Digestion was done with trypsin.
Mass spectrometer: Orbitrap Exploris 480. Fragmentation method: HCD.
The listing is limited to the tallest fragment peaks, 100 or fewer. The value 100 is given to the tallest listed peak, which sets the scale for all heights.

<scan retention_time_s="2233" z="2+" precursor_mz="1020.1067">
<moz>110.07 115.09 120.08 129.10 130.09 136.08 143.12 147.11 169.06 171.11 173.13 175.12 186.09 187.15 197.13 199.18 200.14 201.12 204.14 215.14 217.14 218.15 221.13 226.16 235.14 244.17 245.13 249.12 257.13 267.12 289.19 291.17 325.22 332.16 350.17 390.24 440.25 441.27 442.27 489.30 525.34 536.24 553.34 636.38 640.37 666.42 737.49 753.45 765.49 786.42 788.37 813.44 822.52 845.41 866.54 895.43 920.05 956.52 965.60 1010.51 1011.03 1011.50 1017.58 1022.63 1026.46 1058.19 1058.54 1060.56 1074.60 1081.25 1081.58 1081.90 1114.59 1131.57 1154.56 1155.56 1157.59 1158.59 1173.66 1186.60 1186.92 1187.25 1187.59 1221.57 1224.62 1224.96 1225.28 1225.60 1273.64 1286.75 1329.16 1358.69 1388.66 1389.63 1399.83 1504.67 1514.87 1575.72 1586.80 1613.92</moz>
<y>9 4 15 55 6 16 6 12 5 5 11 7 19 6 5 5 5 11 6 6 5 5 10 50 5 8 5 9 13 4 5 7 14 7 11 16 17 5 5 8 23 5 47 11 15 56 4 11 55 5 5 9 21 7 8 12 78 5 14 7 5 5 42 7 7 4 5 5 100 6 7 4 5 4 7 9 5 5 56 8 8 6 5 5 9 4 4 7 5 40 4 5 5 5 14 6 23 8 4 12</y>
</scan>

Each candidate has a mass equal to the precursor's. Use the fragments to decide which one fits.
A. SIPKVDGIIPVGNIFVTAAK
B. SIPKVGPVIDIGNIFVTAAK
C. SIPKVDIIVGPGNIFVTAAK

SIPKVDIIVGPGNIFVTAAK, option C. Per candidate, the matched b and y ions number 13 for A, 11 for B and 21 for C.

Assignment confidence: very high, 99%
Peak assignments: y11 (1074.60); y18^2+ (920.05); y12 (1173.66); internal PKVDII (666.42); y1-H2O (129.10); internal PK (226.16); internal PKVDI (553.34); y10 (1017.58); y13 (1286.75); y15 (1514.87); b5 (525.34); internal PKVD (440.25); y4 (390.24); imm(F) (120.08); b6 (640.37); b9 (965.60); y14 (1399.83); internal PKV (325.22); y16 (1613.92); y1 (147.11); b7 (753.45); a2 (173.13); b2 (201.12); y6 (636.38); b8 (866.54); y5 (489.30); b10 (1022.63); y1-NH3 (130.09); y2 (218.15); y2-H2O (200.14); y3 (289.19)